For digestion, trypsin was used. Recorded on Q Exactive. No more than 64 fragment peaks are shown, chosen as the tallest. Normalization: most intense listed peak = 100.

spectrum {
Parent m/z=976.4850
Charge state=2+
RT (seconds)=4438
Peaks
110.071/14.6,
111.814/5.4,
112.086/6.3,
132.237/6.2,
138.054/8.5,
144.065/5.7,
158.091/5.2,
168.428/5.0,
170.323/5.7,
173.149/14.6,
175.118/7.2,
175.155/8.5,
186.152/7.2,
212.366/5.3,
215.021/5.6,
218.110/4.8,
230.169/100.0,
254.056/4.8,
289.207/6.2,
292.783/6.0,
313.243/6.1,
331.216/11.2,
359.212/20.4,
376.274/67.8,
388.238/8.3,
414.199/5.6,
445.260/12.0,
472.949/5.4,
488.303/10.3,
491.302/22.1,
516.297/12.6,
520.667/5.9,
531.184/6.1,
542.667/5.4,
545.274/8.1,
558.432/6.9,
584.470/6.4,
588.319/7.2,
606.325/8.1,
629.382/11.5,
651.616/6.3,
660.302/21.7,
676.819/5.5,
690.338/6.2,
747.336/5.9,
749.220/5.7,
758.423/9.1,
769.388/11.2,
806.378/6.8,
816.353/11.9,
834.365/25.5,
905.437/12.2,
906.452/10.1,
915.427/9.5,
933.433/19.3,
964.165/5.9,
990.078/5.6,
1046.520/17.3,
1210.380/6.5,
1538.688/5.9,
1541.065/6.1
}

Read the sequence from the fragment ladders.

With m/z 976.4850 and charge 2+, the precursor has a neutral mass of 1950.955 Da.

From a start of water plus a proton (19.018), the y ions read from the C-terminal end:
y1 376.274: +357.256 = K(+229.16)
y2 491.302: +115.028 = D
y3 606.325: +115.023 = D
y4 769.388: +163.063 = Y
y5 906.452: +137.064 = H
Step from the final y ion to the whole peptide (MH+): 1045.51 = residues not identified by this step

Stepping through the b ions from the N-terminus, beginning from a proton (1.007):
b1 359.212: +358.205 = E with the terminal +229.16
b 545.274: +186.062 = maybe W, or A + D, or E + G; order not shown
b 660.302: +115.028 = D
b 747.336: +87.034 = S
b 834.365: +87.029 = S
b 933.433: +99.068 = V
b 1046.520: +113.087 = L/I

Partial sequence: [TMT6plex]-E{186.062}DSSVLHYDDK[TMT6plex]. Leu and Ile weigh the same, so both are written L.

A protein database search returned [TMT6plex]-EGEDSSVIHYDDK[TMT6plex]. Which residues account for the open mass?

- GE: calculated 186.064, observed 186.062
The peptide's calculated mass is 1950.958 Da.

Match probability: 0.99
Fragment matches:
m/z 230.169: whole tag
m/z 376.274: y1
m/z 834.365: b6
m/z 491.302: y2
m/z 660.302: b4
m/z 359.212: b1
m/z 933.433: b7
m/z 1046.520: b8
m/z 110.071: imm H
m/z 905.437: a7
m/z 816.353: b6-H2O
m/z 331.216: a1
m/z 769.388: y4
m/z 906.452: y5
m/z 915.427: b7-H2O
m/z 388.238: a2
m/z 545.274: b3
m/z 606.325: y3
m/z 588.319: y3-H2O
m/z 531.184: int. HYDD
m/z 747.336: b5